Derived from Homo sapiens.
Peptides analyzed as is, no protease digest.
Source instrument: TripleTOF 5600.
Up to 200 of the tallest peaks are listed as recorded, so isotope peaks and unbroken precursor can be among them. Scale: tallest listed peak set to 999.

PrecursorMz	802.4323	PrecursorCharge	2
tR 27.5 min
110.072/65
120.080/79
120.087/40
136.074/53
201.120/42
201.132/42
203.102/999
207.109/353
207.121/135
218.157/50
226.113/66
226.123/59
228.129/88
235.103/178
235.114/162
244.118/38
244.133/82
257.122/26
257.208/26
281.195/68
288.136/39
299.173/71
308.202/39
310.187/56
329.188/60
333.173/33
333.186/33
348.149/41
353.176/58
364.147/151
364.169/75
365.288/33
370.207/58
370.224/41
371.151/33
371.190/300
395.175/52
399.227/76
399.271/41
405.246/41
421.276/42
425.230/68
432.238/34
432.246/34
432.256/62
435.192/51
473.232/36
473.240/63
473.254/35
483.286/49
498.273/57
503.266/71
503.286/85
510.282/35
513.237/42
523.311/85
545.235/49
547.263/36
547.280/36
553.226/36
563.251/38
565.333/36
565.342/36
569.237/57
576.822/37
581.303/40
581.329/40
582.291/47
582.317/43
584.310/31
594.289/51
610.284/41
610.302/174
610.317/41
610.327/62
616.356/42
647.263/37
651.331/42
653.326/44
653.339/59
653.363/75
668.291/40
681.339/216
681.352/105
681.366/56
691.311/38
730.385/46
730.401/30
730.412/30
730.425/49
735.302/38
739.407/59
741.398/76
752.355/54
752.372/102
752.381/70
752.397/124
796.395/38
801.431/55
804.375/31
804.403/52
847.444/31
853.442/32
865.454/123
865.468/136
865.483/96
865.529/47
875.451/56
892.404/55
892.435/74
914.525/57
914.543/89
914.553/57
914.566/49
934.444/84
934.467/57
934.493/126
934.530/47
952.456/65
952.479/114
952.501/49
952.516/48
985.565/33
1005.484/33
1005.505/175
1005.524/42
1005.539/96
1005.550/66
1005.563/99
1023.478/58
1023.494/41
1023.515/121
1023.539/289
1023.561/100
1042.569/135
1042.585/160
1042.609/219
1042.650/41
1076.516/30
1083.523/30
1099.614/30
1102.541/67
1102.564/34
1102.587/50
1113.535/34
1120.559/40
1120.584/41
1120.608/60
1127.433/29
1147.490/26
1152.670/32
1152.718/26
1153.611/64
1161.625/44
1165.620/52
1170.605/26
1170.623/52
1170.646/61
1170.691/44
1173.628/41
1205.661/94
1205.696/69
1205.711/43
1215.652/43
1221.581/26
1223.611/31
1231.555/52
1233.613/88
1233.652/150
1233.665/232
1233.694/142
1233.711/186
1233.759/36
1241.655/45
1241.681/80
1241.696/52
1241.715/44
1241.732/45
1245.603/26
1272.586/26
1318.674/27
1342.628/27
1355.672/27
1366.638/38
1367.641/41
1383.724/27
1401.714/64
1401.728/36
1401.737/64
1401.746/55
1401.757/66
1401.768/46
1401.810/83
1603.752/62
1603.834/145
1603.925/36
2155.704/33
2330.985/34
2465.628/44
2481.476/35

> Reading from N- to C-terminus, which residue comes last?
Serine, written S.

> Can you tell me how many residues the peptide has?
Residue count: 16.

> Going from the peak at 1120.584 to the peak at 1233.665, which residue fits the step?
The residue mass of leucine or isoleucine (L/I) is 113.084, which matches the gap of 113.081.

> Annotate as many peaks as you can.
ion	m/z
y2	203.10
y4	371.19
y6	581.33
y8	739.41
b4	473.24
b5	610.30
b6	681.34
b7	752.37
b8	865.45
b9	952.48
b10	1023.52
b11	1120.58
b12	1233.67
b14	1401.76
y4-H2O	353.18
b8-H2O	847.44
b9-H2O	934.47
b10-H2O	1005.51
b10-H2O++	503.27
b11-H2O	1102.59
b12-H2O	1215.65
b14-H2O	1383.72
a6	653.34
a12	1205.66
imm H	110.07
imm F	120.08

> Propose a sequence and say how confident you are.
{"PLFDHAALSAPLPAPS": "99%"}
Further peaks fit a co-eluting peptide: SFEAQGALANIAVDKA (2+), giving y4 432.25, y5 503.29, y7 730.41, y9 914.53, y10 985.57, y11 1042.59, y12 1170.65, y13 1241.68